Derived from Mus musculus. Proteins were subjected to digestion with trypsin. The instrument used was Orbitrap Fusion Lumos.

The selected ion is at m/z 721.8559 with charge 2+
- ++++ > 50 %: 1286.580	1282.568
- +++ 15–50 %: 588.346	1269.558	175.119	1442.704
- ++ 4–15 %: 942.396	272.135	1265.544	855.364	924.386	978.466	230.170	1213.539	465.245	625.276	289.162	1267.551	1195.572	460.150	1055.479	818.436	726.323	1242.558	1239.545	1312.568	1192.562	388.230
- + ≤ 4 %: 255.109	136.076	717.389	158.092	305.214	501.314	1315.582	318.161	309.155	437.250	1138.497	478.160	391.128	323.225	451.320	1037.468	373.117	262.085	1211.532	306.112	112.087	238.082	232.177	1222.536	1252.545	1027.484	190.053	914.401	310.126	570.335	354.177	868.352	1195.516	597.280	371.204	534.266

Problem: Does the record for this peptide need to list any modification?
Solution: Yes, it is modified: a TMTpro tag on the N-terminus, carbamidomethylation on C1 and carbamidomethylation on C2.

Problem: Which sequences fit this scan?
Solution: [TMTpro]-C[Carbamidomethyl]C[Carbamidomethyl]TESLVNR
Reliability: 99%

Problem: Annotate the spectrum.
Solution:
175.119 → y1
289.162 → y2
388.230 → y3
501.314 → y4
588.346 → y5
717.389 → y6
818.436 → y7
978.466 → y8
465.245 → b1
625.276 → b2
726.323 → b3
855.364 → b4
942.396 → b5
1055.479 → b6
158.092 → y1-NH3
272.135 → y2-NH3
371.204 → y3-NH3
570.335 → y5-H2O
924.386 → b5-H2O
1037.468 → b6-H2O
437.250 → a1
597.280 → a2
914.401 → a5
1027.484 → a6
1442.704 → precursor
373.117 → int C[Carbamidomethyl]TE-H2O
391.128 → int C[Carbamidomethyl]TE
478.160 → int C[Carbamidomethyl]TES
112.087 → immonium R-NH3
305.214 → tag ion

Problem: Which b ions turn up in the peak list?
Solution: b1, b2, b3, b4, b5 and b6.